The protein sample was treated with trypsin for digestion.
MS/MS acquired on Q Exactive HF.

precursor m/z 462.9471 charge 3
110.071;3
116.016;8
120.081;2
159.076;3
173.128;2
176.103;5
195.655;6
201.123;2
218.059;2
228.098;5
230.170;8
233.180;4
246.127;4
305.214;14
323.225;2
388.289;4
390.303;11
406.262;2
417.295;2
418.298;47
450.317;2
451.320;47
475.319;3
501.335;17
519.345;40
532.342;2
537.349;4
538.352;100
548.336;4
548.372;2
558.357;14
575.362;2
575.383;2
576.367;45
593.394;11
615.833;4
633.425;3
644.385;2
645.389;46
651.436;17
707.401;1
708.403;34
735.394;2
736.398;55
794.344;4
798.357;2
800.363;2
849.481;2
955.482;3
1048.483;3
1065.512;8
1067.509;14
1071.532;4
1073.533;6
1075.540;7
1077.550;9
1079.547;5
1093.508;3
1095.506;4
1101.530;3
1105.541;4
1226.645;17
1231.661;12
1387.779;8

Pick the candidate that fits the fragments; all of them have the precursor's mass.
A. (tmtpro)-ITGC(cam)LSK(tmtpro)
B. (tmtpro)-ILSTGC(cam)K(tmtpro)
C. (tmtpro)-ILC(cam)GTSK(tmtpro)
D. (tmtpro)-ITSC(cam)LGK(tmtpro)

A, which is (tmtpro)-ITGC(cam)LSK(tmtpro). b and y ions matched to peaks: 8 for A, 2 for B, 4 for C and 3 for D.

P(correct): 99%
Peak annotations: 159.076 -> internal TG | 173.128 -> internal LS-CO | 201.123 -> internal LS | 218.059 -> internal GC(cam) | 305.214 -> tag ion | 390.303 -> a1+ | 418.298 -> b1+ | 451.320 -> y1+ | 501.335 -> b2-H2O+ | 519.345 -> b2+ | 538.352 -> y2+ | 548.372 -> a3+ | 558.357 -> b3-H2O+ | 576.367 -> b3+ | 633.425 -> y3-H2O+ | 651.436 -> y3+ | 708.403 -> a4+ | 736.398 -> b4+ | 849.481 -> b5+